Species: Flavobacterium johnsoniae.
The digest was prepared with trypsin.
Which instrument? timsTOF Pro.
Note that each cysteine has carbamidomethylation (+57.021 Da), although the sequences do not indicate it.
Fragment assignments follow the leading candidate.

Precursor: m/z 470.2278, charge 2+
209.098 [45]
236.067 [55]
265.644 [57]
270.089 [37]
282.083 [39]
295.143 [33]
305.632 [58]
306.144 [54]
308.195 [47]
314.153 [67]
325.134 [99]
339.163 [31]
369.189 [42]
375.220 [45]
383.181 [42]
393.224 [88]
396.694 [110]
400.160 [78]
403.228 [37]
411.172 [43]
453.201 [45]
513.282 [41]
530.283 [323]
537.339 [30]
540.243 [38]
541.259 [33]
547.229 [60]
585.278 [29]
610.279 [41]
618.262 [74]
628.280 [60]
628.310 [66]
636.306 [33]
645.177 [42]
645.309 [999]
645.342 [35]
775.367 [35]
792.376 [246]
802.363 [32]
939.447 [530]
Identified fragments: 265.644 [y4 2+]; 295.143 [b2]; 314.153 [y5-H2O 2+]; 393.224 [y3]; 396.694 [y6 2+]; 400.160 [FDH internal]; 530.283 [y4]; 547.229 [b4]; 618.262 [b5]; 628.280 [y5-NH3]; 645.309 [y5]; 792.376 [y6]; 939.447 [precursor]
Candidate: FFDHAFR (confident, 99%)
Modifications: none | Elemental formula: C46H58N12O10 | Calculated mass: 938.4399 Da | Precursor mass error: +1.2 ppm | Share of listed intensity explained: 70% | Bond coverage: 5 of 6 | Residues whose order the peaks leave open: F6-R7